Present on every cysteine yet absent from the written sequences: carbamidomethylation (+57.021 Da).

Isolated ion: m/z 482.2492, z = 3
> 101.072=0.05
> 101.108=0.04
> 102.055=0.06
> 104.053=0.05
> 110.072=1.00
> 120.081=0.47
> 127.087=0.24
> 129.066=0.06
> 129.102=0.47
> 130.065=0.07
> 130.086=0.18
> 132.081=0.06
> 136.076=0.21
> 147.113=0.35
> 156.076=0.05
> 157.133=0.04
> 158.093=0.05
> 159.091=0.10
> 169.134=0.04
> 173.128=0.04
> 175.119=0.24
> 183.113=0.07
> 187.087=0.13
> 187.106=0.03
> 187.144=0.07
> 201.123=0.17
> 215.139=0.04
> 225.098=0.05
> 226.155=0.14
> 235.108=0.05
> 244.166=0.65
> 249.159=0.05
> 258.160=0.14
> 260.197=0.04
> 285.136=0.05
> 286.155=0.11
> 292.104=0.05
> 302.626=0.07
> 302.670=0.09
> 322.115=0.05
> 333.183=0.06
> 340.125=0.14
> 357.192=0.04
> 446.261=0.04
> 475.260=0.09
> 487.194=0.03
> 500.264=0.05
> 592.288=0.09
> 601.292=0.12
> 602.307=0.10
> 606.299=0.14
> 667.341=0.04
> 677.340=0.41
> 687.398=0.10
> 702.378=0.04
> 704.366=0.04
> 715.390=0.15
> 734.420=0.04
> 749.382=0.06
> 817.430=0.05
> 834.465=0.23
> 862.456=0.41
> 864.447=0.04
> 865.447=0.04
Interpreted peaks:
| m/z | ion |
|---|---|
| 147.113 | y1 +K |
| 244.166 | y2 +P |
| 602.307 | b5 |
| 715.390 | b6 +L |
| 862.456 | b7 +F |
| 500.264 | b8^2 +H |
| 601.292 | b10^2 +SD |
| 129.102 | y1-18 |
| 130.086 | y1-17 |
| 226.155 | y2-18 |
| 592.288 | b10-18^2 |
| 687.398 | a6 |
| 834.465 | a7 |
| 173.128 | int. SL-28 |
| 183.113 | int. SL-18 |
| 201.123 | int. SL |
| 225.098 | int. HS |
| 235.108 | int. FS |
| 285.136 | int. FH |
| 322.115 | int. HSD-18 |
| 340.125 | int. HSD |
| 487.194 | int. FHSD |
| 101.108 | imm(K) |
| 110.072 | imm(H) |
| 120.081 | imm(F) |
Candidates:
* RPNFSLFHSDPK: 99%
PTMs: none; Theoretical neutral mass: 1443.7259 Da; Mass error: -0.1 ppm; Explained intensity: 62%; Bond coverage: 6 of 11; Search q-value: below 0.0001; Observed mass: 1443.726 Da; Residues the ladder does not order: R1-S5, S9-D10

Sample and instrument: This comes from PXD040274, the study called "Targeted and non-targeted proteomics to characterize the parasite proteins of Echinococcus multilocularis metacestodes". The biological source of the sample is Echinococcus multilocularis. Experimental condition: material: metacestode vesicle tissue; method: nanoLC C18, Q Exactive, data-dependent label-free. The proteins had been digested by trypsin. How were the ions fragmented? By HCD.